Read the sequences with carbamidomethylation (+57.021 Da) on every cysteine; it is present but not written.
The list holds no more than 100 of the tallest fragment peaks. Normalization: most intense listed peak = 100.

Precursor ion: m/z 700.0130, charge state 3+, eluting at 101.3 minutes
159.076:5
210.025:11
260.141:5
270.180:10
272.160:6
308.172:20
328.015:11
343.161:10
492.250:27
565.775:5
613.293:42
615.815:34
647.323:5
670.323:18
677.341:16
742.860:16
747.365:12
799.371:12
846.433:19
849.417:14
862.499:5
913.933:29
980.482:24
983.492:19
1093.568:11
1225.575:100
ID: SAIENVMKPDTLETHQER, 0.90
Chemical formula: C87H144N26O32S | Calculated monoisotopic mass: 2097.0161 Da | Error: +0.5 ppm | Intensity explained: 57% | From protein: Carboxy-S-adenosyl-L-methionine synthase (cmoA, Q88MX7) | Residues: 205-222 | Observed mass: 2097.017 Da | Stretches of unproven order: S1-A2, N5-V6, P9-L12, T14-R18
Matched peaks: 159.076 = b2; 260.141 = int. MK; 272.160 = b3; 343.161 = int. ENV; 613.293 = y10²⁺; 647.323 = y16³⁺; 670.323 = y5; 677.341 = y11²⁺; 742.860 = y12²⁺; 799.371 = y6; 849.417 = y14²⁺; 913.933 = y15²⁺; 1225.575 = y10

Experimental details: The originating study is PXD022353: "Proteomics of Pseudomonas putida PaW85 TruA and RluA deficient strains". organism=Pseudomonas putida KT2440. Sample details: strain: PaW85 (KT2440 isogenic); material: whole cells; genotype: truA deletion; medium: M9 glucose + casamino acids; time: mid-log phase. Proteolysis was carried out with trypsin. Mass spectrometer used: LTQ Orbitrap XL.